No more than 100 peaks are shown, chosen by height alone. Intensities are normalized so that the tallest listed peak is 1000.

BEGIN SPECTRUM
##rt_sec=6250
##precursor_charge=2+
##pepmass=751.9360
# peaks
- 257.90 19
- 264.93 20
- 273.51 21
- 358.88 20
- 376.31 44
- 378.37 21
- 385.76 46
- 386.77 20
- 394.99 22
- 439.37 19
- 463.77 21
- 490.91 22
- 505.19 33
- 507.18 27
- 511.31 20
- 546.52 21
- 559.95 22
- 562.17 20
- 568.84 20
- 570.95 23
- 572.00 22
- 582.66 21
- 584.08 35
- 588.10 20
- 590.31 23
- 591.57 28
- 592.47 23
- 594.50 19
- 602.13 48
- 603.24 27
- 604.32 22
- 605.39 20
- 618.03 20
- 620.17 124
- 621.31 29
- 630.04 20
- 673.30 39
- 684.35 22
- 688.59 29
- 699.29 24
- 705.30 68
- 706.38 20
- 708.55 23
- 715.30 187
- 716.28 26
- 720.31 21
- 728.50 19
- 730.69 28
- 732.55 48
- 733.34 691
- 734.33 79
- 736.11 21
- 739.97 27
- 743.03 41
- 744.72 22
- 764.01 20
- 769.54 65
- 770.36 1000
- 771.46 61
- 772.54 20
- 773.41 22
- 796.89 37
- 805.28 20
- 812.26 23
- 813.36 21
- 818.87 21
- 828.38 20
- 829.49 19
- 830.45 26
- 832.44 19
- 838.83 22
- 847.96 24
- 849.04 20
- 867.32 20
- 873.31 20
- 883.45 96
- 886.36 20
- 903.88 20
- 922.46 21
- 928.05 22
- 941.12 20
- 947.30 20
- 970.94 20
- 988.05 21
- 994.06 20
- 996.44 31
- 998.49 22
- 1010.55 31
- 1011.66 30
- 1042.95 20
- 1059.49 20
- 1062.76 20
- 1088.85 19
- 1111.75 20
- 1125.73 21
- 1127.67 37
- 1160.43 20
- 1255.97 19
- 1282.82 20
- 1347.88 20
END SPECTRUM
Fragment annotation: 376.31 y1; 505.19 y2; 507.18 b4; 620.17 b5; 621.31 b5 isotope; 673.30 y4; 705.30 a6; 715.30 b6-H2O; 716.28 b6-H2O isotope; 733.34 b6; 734.33 b6 isotope; 770.36 y5; 771.46 y5 isotope; 830.45 b7; 883.45 y6; 998.49 b9
Top candidate: TYIELLPPAEK(tmt) (confident, 99%)
Modifications: a TMT 6/10/11-plex tag on K11; Formula: C68[13C]4H116N13[15N]O20; Share of listed intensity explained: 56%; Protein match: Sorbin and SH3 domain-containing protein 1 (SORBS1, Q9BX66); Residues: 845-855; Neutral mass: 1501.857 Da

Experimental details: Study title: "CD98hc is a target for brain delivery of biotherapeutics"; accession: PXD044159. The analysed material came from Homo sapiens. The study engineers an Fc-based transport vehicle binding CD98hc (SLC3A2) to carry antibodies across the blood-brain barrier, and characterises its kinetics and biodistribution in knock-in mice and cynomolgus monkeys. These runs are TMT-multiplexed proteomics of isolated brain vessels (capillaries), likely used to profile membrane transporter targets such as CD98hc at the blood-brain barrier. The runs are two TMT sets, each split into 8 high-pH fractions. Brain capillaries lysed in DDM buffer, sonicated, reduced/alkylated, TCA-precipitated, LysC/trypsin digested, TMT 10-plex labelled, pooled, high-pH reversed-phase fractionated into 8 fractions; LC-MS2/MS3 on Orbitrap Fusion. The protease here was trypsin. Acquired on Orbitrap Fusion with CID. MS2 resolution: low (0.5 m/z tolerance).